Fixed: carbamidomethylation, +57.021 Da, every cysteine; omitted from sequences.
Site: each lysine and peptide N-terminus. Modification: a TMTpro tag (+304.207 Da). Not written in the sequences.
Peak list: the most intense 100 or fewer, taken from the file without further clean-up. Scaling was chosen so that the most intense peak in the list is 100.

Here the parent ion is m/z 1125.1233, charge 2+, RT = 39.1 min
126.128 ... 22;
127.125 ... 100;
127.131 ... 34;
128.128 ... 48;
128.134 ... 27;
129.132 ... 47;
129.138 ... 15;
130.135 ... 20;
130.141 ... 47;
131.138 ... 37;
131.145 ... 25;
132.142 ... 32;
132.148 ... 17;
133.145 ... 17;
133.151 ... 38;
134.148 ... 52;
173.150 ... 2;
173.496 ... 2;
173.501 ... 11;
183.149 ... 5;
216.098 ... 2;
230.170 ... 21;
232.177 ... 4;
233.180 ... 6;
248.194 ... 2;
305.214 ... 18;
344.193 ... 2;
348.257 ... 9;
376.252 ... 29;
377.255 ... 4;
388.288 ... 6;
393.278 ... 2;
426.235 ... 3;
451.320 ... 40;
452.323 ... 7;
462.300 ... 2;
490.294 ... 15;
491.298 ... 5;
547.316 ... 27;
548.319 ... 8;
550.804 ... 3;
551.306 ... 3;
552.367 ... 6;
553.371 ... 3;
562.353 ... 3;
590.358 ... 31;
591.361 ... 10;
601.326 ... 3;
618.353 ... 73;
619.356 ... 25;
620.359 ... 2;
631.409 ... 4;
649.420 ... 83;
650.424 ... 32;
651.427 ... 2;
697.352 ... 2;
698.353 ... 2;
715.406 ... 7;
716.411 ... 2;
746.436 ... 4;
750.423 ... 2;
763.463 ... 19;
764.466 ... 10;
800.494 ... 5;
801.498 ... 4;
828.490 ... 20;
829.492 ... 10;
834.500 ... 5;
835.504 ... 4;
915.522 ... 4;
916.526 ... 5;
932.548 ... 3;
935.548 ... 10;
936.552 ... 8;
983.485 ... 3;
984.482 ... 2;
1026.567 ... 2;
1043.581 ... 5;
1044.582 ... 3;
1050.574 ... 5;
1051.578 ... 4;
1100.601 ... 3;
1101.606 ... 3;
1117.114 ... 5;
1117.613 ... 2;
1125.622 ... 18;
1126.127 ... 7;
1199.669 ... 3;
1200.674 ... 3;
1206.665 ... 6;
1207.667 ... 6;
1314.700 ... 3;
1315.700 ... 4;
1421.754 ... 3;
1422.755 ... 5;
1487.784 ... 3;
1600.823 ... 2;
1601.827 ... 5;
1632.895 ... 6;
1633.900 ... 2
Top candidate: ANGAPISQGVDTANPTK, probability 0.99
Modified residues: only the fixed ones
Molecular formula: C84[13C]14H163N23[15N]4O32
Precursor error: +0.5 ppm
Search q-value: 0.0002
Neutral mass: 2248.232 Da
Order taken from the database: none
Identified fragments:
126.13  reporter ion
127.13  reporter ion
127.13  reporter ion
128.13  reporter ion
128.13  reporter ion
129.13  reporter ion
129.14  reporter ion
130.14  reporter ion
130.14  reporter ion
131.14  reporter ion
131.15  reporter ion
132.14  reporter ion
132.15  reporter ion
133.15  reporter ion
133.15  reporter ion
134.15  reporter ion
216.10  int. SQ
305.21  intact tag
348.26  a1
376.25  b1
377.26  b1 isotope
426.24  int. PISQ
451.32  y1
452.32  y1 isotope
462.30  a2
490.29  b2
491.30  b2 isotope
547.32  b3
548.32  b3 isotope
552.37  y2
553.37  y2 isotope
590.36  a4
591.36  a4 isotope
601.33  b4-NH3
618.35  b4
619.36  b4 isotope
620.36  b4 2nd isotope
631.41  y3-H2O
649.42  y3
650.42  y3 isotope
651.43  y3 2nd isotope
715.41  b5
716.41  b5 isotope
746.44  y4-NH3
763.46  y4
764.47  y4 isotope
800.49  a6
801.50  a6 isotope
828.49  b6
829.49  b6 isotope
834.50  y5
835.50  y5 isotope
915.52  b7
916.53  b7 isotope
935.55  y6
936.55  y6 isotope
1043.58  b8
1044.58  b8 isotope
1050.57  y7
1051.58  y7 isotope
1100.60  b9
1101.61  b9 isotope
1199.67  b10
1200.67  b10 isotope
1206.67  y9
1207.67  y9 isotope
1314.70  b11
1315.70  b11 isotope
1421.75  y11
1422.76  y11 isotope
1600.82  b14

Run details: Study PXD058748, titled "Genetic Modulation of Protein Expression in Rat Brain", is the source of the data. Sample source (organism): Rattus norvegicus. Sample details: material: whole brain. Protease: trypsin. Data were collected with HCD fragmentation on Orbitrap Fusion.